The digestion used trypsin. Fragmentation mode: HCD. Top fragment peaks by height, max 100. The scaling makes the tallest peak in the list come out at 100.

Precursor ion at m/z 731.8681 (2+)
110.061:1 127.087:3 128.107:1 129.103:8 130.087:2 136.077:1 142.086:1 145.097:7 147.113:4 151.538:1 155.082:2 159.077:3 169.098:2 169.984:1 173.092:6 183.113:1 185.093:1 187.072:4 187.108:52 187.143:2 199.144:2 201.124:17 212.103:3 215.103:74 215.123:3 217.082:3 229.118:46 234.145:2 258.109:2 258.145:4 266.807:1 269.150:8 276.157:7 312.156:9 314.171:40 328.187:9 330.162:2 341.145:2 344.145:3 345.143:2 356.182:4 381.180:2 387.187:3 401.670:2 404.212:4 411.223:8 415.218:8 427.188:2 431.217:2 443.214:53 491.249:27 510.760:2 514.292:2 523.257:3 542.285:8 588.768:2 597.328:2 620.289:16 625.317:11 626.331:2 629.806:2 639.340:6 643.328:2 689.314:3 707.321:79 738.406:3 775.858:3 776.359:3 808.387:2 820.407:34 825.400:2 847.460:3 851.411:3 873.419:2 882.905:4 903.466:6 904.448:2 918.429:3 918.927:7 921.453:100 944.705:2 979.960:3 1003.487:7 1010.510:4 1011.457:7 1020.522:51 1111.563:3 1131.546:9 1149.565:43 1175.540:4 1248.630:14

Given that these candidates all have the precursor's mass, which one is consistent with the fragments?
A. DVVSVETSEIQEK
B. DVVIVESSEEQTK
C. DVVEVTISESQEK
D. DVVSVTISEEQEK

C; DVVEVTISESQEK. The b and y ions that match come to 7 for A, 5 for B, 17 for C and 7 for D.

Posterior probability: 0.99
What each peak is:
147.113,y1
276.157,y2
404.212,y3
491.249,y4
620.289,y5
707.321,y6
820.407,y7
921.453,y8
1020.522,y9
510.760,y9 2+
1149.565,y10
1248.630,y11
215.103,b2
314.171,b3
443.214,b4
542.285,b5
643.328,b6
129.103,y1-H2O
130.087,y1-NH3
258.145,y2-H2O
387.187,y3-NH3
689.314,y6-H2O
1003.487,y9-NH3
1131.546,y10-H2O
625.317,b6-H2O
738.406,b7-H2O
187.108,a2
415.218,a4
183.113,internal VT-H2O
199.144,internal VV
201.124,internal VT
217.082,internal SE
229.118,internal VE
258.109,internal QE
328.187,internal VVE
345.143,internal ESQ
431.217,internal TISE